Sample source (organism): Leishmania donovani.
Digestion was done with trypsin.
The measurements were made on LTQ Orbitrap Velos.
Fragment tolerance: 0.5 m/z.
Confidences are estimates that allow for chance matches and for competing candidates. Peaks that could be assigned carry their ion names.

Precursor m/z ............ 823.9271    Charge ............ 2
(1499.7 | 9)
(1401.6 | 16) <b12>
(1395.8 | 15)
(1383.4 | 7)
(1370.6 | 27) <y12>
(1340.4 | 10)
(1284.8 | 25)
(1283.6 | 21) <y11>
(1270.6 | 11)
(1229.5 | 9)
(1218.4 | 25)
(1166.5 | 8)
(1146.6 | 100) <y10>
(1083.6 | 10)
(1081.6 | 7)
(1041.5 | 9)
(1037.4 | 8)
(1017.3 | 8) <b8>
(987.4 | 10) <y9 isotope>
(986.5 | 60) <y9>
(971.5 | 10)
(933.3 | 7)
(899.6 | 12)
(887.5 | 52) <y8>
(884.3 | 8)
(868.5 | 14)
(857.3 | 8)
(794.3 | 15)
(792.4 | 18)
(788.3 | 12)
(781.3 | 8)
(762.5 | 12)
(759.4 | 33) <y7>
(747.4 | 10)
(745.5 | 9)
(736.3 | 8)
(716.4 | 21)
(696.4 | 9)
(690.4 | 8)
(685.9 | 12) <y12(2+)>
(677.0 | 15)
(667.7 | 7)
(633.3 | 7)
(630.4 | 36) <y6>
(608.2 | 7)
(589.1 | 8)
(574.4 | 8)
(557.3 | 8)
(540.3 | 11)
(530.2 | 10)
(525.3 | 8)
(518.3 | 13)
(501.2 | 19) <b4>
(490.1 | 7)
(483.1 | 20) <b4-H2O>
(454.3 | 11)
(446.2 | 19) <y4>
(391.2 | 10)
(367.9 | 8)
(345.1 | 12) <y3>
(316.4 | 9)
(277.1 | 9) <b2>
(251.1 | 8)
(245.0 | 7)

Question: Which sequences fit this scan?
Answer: YLSHC[Carbamidomethyl]VQEALTVAR (0.99)

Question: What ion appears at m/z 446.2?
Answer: At m/z 446.2 the ion is y4, which denotes the last 4 residues (TVAR), charge 1+.